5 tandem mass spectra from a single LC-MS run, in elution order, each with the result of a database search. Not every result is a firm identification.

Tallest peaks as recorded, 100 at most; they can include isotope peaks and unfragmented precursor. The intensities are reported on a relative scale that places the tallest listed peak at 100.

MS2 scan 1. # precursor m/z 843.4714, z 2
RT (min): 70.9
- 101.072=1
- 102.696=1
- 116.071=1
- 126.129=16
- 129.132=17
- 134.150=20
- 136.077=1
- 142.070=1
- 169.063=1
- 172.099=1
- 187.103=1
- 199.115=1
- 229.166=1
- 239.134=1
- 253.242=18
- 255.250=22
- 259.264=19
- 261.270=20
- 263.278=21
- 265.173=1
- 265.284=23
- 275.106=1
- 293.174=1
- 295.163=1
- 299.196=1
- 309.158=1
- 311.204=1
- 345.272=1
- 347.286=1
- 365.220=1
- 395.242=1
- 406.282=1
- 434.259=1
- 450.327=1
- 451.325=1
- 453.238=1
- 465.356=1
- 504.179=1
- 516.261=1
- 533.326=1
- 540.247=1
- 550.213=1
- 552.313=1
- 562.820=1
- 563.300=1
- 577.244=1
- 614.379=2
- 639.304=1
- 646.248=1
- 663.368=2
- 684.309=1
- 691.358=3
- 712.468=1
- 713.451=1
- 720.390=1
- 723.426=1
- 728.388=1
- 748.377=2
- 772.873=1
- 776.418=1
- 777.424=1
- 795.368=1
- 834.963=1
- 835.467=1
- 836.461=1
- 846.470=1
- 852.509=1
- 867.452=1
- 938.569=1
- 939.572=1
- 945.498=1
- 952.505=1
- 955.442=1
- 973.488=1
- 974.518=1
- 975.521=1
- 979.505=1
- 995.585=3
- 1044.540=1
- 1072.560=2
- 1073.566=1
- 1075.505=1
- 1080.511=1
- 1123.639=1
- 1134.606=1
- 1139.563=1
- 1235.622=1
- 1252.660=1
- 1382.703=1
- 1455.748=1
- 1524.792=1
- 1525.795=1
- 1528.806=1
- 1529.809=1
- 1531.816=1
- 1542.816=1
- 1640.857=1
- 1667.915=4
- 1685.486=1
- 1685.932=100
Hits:
  (+304.21)-EEQGPQVYK(+304.21)	good
Monoisotopic mass: 1684.9281 Da | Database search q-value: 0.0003
Peaks accounted for: 1685.932 prec | 134.150 tag reporter | 129.132 tag reporter | 126.129 tag reporter | 995.585 y6 | 691.358 b3 | 614.379 y2 | 748.377 b4 | 1072.560 b7 | 663.368 a3 | 563.300 b2 | 451.325 y1 | 434.259 b1 | 713.451 y3 | 1123.639 y7 | 938.569 y5 | 101.072 Q immonium | 136.077 Y immonium | 834.963 prec-NH3++ | 973.488 b6 | 1235.622 b8 | 939.572 y5 isotope | 945.498 a6 | 720.390 a4 | 1073.566 b7 isotope | 835.467 prec-NH3++ isotope

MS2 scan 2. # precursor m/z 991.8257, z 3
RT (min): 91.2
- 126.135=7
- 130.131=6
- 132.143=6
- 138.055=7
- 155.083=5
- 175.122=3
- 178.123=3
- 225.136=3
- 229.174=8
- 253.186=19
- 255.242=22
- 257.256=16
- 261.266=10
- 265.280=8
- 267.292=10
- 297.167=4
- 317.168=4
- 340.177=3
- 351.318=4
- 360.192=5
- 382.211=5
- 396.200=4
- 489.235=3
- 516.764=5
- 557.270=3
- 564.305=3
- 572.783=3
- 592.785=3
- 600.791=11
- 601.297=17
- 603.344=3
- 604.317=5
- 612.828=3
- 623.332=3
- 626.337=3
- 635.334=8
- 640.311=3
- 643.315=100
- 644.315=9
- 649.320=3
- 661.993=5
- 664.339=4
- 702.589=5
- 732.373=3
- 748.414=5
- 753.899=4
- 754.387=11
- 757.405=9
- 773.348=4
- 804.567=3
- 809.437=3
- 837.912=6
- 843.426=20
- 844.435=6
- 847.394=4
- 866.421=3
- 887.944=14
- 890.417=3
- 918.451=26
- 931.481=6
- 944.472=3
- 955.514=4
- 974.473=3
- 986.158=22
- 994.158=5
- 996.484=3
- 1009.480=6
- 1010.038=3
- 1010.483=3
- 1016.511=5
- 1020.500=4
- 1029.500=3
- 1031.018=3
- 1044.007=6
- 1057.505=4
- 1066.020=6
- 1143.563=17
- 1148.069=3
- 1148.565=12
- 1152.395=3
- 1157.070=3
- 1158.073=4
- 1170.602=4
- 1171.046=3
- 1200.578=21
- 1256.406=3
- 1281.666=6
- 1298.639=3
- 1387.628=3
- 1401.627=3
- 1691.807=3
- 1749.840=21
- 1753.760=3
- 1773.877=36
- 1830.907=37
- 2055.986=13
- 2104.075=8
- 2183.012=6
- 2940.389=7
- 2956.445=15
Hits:
  (+304.21)-GDTGP(+15.99)P(+15.99)GPQGPP(+15.99)GPQGPNGLSIPGEQGR	speculative
Peaks accounted for: 643.315 y6 | 1830.907 y19 | 1773.877 y18 | 918.451 b7 | 986.158 prec-NH3+++ | 1749.840 b16 | 1200.578 b10 | 843.426 y8 | 1143.563 b9 | 2055.986 y21 | 644.315 y6 isotope | 635.334 b4 | 126.135 tag reporter | 844.435 y8 isotope | 132.143 tag reporter | 1281.666 y13 | 130.131 tag reporter | 155.083 internal GP | 360.192 y3 | 604.317 y12-NH3++ | 382.211 internal PNGL | 753.899 y15++ | 564.305 y11++ | 175.122 y1 | 489.235 y4 | 612.828 y12++

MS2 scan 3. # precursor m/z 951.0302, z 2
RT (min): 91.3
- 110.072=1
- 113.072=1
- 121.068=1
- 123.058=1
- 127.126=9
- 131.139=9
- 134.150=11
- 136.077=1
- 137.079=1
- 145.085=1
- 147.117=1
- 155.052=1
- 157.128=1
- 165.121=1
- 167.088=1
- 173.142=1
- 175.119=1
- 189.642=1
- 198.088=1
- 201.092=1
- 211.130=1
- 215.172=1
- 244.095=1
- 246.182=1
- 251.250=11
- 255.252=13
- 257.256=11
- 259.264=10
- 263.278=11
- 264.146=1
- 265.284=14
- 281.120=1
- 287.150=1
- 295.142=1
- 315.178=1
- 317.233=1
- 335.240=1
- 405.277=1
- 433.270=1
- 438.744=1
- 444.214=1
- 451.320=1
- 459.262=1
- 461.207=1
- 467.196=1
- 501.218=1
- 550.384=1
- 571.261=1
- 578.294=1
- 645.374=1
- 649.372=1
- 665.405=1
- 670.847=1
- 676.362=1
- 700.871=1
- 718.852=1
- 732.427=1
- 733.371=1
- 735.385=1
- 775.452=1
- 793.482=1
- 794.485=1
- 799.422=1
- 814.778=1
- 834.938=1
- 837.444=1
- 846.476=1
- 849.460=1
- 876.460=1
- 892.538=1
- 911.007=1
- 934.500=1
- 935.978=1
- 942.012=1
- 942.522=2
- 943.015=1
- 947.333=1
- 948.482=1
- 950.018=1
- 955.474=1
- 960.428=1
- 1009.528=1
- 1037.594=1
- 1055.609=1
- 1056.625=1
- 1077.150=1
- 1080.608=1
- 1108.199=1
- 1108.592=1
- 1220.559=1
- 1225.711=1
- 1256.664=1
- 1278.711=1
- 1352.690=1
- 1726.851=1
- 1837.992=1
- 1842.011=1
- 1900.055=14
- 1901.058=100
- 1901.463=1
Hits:
  (+304.21)-QNEGIYVQDVK(+304.21)	tentative
Peaks accounted for: 1901.058 prec | 134.150 tag reporter | 131.139 tag reporter | 127.126 tag reporter | 942.522 prec-NH3++ | 136.077 Y immonium | 1009.528 b6 | 676.362 b3 | 550.384 y2 | 451.320 y1 | 665.405 y3 | 1225.711 y8 | 846.476 b5 | 1108.592 b7 | 793.482 y4 | 433.270 b1 | 794.485 y4 isotope | 942.012 prec-H2O++ | 137.079 Y immonium isotope | 733.371 b4 | 1080.608 a7 | 892.538 y5 | 775.452 y4-H2O | 405.277 a1 | 1037.594 y6-H2O | 1055.609 y6

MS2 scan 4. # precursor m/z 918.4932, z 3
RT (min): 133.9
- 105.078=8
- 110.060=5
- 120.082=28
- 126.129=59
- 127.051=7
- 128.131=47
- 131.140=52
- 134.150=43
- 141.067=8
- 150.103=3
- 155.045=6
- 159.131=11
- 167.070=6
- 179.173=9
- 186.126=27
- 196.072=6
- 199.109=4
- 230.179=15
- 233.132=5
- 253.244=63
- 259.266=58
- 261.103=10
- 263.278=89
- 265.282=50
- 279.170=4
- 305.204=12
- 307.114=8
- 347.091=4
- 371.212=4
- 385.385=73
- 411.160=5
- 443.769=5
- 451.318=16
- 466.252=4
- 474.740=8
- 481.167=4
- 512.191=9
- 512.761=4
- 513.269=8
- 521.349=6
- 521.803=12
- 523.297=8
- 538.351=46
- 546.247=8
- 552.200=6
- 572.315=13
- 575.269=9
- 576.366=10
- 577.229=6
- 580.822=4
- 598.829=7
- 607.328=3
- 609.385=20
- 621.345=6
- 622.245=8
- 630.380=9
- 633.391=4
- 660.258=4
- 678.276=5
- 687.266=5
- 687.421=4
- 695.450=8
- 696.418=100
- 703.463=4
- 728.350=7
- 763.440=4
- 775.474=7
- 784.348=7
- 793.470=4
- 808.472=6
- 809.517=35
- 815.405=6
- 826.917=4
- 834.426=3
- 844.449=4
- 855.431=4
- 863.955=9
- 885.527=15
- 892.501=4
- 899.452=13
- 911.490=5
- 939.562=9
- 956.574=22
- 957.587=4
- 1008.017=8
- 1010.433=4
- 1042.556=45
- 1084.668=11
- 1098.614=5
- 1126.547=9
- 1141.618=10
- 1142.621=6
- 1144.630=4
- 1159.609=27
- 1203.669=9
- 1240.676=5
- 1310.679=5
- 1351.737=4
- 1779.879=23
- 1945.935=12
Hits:
  (+304.21)-LGED(-18.01)NINVVEGNEQFISASK(+304.21)	speculative
  (+304.21)-LGE(-18.01)DNINVVEGNEQFISASK(+304.21)	speculative
Same sequence; the site is what is uncertain.
Peaks accounted for, assuming the first: 696.418 y4 | 126.129 tag reporter | 131.140 tag reporter | 128.131 tag reporter | 538.351 y2 | 1042.556 b7 | 134.150 tag reporter | 809.517 y5 | 120.082 F immonium | 1779.879 b14-H2O | 956.574 y6 | 609.385 y3 | 451.318 y1 | 305.204 y3++ | 576.366 a3 | 1141.618 b8 | 939.562 y6-NH3 | 598.829 y8-NH3++ | 815.405 b5 | 1142.621 b8 isotope | 1240.676 b9 | 1310.679 y9-NH3 | 911.490 b6-NH3 | 1351.737 b10-H2O

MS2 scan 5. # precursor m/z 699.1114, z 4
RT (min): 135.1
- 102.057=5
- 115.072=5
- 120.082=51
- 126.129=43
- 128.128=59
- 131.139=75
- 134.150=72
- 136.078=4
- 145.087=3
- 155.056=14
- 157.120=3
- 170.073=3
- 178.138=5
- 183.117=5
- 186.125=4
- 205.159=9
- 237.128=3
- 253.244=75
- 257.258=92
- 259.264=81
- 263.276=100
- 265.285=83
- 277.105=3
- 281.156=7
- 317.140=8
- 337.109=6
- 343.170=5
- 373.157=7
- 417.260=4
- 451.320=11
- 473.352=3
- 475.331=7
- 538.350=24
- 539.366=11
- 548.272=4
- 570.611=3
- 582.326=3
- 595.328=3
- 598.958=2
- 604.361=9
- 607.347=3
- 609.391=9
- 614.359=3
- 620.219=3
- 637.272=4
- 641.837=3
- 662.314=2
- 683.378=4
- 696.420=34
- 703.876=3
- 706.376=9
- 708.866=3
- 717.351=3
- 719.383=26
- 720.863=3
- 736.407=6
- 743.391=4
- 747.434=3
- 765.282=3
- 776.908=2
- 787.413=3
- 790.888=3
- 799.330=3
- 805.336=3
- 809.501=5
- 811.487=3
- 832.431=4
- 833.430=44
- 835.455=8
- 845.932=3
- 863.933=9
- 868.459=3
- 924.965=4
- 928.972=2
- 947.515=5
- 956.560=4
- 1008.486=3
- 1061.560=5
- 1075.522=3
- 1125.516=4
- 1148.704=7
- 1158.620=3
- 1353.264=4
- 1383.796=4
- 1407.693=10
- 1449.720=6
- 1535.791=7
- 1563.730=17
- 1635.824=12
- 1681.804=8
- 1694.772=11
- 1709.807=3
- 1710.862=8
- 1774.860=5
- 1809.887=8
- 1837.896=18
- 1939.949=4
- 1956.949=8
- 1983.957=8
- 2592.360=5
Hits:
  (+304.21)-LGEDNINVVEGNEQFISASK(+304.21) with a sodium ion in place of a proton (+21.982 Da) (unlocalised)	good
Organism: Bos taurus
Peaks accounted for: 131.139 tag reporter | 134.150 tag reporter | 128.128 tag reporter | 120.082 F immonium | 833.430 b5 | 126.129 tag reporter | 696.420 y4 | 719.383 b4 | 538.350 y2 | 1837.896 b14 | 1563.730 b12-NH3 | 451.320 y1 | 609.391 y3 | 604.361 b3 | 1809.887 a14 | 1535.791 y11 | 1449.720 b11-NH3 | 809.501 y5 | 956.560 y6 | 1709.807 b13 | 607.347 y8++

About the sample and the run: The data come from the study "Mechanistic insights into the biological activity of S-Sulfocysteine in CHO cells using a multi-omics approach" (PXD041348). The sample comes from Cricetulus griseus. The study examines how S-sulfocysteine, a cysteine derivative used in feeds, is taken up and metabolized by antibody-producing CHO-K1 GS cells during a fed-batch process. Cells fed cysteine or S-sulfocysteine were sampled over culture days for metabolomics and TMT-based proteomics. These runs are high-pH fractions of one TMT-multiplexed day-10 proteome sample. Recorded for this sample: run type: fraction series; strain: CHO-K1 GS; material: cells; extract: tryptic peptides, high pH reversed-phase fraction; fraction: fraction 2. Proteolysis: trypsin. The mass spectrometer was timsTOF Pro.